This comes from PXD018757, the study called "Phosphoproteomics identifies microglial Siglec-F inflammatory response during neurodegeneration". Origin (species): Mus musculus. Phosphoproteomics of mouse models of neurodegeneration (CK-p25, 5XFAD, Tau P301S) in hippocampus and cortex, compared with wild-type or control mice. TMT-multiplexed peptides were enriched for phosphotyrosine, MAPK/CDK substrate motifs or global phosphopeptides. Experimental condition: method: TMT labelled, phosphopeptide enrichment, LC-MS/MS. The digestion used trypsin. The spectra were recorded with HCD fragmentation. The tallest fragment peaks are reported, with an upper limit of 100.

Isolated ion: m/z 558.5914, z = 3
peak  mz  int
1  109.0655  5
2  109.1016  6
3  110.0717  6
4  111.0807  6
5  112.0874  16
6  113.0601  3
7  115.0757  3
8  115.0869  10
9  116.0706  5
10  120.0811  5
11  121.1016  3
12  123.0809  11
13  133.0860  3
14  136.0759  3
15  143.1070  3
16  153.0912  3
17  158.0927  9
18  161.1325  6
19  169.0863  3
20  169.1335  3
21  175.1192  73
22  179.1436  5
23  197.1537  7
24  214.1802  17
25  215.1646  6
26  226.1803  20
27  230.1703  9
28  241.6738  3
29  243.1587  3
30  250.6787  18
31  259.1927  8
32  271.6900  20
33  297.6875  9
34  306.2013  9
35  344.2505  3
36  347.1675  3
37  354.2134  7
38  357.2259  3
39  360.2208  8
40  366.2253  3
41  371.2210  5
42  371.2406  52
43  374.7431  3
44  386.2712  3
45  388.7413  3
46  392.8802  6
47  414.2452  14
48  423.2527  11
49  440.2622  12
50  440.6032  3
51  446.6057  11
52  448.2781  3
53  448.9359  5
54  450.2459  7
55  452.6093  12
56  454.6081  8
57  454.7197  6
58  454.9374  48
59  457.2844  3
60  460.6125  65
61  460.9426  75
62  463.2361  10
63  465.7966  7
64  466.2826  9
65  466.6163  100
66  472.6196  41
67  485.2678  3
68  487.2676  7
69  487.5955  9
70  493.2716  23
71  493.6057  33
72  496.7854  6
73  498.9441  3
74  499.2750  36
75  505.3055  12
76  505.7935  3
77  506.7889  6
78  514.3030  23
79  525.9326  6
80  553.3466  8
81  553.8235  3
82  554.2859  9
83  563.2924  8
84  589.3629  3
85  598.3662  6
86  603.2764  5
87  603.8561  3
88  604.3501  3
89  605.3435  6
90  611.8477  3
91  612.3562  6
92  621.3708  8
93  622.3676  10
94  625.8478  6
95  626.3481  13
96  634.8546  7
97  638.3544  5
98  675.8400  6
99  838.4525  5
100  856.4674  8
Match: [+229.1629]-RRS[+79.9663]FS[+79.9663]IS[+79.9663]PVR
Assignment confidence: secure, 99%
Lower-ranked matches: -
Mods: a TMT 6/10/11-plex tag on the N-terminus, phosphorylation on S3, phosphorylation on S5 and phosphorylation on S7
Formula: C60[13C]4H112N20[15N]O25P3
Theoretical neutral mass: 1672.7456 Da
Precursor error: +4.1 ppm
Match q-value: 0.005
Taxon: Mus musculus
Neutral mass: 1672.752 Da
Order not shown by the fragments: S3-S7, P8-V9
Assigned peaks: {"175.1192": "y_1", "371.2406": "y_3", "271.6900": "b_2++", "112.0874": "imm R-NH3", "440.2622": "y_4-H3PO4", "463.2361": "b_5-H3PO4++", "306.2013": "b_3-H3PO4++", "230.1703": "tag ion", "158.0927": "y_1-NH3", "553.3466": "y_5-H3PO4", "354.2134": "y_3-NH3", "525.9326": "prec-H3PO4+++", "120.0811": "imm F", "603.2764": "b_7-H3PO4++", "386.2712": "b_1"}